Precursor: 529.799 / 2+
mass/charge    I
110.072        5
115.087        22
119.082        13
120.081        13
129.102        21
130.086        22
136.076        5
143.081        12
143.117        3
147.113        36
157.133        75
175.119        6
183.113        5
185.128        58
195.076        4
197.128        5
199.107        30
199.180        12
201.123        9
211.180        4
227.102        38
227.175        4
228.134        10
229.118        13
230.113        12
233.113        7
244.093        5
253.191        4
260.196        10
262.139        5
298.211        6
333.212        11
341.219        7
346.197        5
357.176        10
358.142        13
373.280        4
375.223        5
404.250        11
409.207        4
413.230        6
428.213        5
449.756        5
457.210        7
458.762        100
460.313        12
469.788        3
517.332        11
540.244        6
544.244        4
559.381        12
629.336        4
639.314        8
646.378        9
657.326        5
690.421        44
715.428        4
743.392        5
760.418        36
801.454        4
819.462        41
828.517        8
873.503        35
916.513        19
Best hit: AAPEMVSLLK
Match probability: 99%
Modifications: none
Formula: C47H83N11O14S
Calculated mass: 1057.5842 Da
Matched intensity: 42%
Cleavages seen: 8 of 9
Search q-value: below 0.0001
Protein's organism: Homo sapiens
Precursor neutral mass: 1057.583 Da
Residues the ladder does not order: none
Fragment matches: 458.76: y8^2, 690.42: y6, 819.46: y7, 147.11: y1, 115.09: a2, 130.09: y1-17, 129.10: y1-18, 916.51: y8, 358.14: PEM internal, 143.08: b2, 460.31: y4, 559.38: y5, 260.20: y2, 457.21: PEMV internal, 449.76: y8-18^2, 657.33: PEMVSL internal, 801.45: y7-18, 373.28: y3, 544.24: PEMVS internal

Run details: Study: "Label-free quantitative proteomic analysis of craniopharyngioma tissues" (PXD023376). The sample material stems from Homo sapiens. Recorded for this sample: material: tumor tissue; clinical group: papillary craniopharyngioma. Proteolysis: trypsin. Fragmentation was carried out by HCD, with Q Exactive Plus as the instrument.